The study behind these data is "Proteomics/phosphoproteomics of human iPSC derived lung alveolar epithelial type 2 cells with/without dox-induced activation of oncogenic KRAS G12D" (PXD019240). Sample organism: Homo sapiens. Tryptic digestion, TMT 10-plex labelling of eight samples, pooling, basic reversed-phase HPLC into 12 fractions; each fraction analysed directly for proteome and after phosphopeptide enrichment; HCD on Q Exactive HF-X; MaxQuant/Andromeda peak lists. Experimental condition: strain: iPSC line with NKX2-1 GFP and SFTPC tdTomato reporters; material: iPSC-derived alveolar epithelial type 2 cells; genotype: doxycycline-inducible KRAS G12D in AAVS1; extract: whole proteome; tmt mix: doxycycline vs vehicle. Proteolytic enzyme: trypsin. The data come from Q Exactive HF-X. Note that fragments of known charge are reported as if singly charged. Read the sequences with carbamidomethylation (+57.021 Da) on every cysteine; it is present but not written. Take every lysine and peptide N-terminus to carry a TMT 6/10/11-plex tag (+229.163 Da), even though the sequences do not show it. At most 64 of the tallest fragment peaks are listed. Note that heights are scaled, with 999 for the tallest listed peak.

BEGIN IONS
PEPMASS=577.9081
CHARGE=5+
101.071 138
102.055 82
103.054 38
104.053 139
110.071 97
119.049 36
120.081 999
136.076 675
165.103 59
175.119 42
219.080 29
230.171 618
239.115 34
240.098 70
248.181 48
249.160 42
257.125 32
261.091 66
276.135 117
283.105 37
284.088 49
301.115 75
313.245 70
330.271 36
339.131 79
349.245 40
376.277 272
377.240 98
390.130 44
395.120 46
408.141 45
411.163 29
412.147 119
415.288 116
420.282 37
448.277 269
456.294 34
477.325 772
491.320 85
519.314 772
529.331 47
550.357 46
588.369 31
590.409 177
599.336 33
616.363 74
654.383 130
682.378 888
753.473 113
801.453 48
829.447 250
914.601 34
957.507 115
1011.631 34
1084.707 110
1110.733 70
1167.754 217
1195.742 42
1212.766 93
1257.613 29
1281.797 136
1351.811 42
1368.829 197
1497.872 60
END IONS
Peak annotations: 101.071 -> Imm-Q | 102.055 -> Imm-E | 104.053 -> Imm-M | 120.081 -> Imm-F | 136.076 -> Imm-Y | 230.171 -> tag ion | 257.125 -> internal-QQ | 261.091 -> internal-ME | 276.135 -> internal-FQ | 301.115 -> internal-QGD | 349.245 -> a1 | 376.277 -> y1 | 377.240 -> b1 | 415.288 -> internal-GK | 420.282 -> a2 | 448.277 -> b2 | 477.325 -> y2 | 491.320 -> a3 | 519.314 -> b3 | 529.331 -> internal-NGK | 590.409 -> y3 | 616.363 -> internal-SNGK | 654.383 -> a4 | 682.378 -> b4 | 753.473 -> y4 | 801.453 -> a5 | 829.447 -> b5 | 957.507 -> b6 | 1110.733 -> y5 | 1167.754 -> y6 | 1257.613 -> b9 | 1281.797 -> y7 | 1351.811 -> y8-NH3 | 1368.829 -> y8 | 1497.872 -> y9
Candidates:
* FAAYFQQGDMESNGKYITK, 99%
Modifications: only the fixed ones
Calculated monoisotopic mass: 2884.5038 Da
Mass error: +0.1 ppm
Matched intensity: 84%
Backbone bonds with an ion: 16 of 18
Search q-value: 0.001
From protein: Glucose-6-phosphate isomerase (GPI, P06744)
Protein positions: 348-366
Species: Homo sapiens
Precursor neutral mass: 2884.504 Da
Order taken from the database: Q7-D9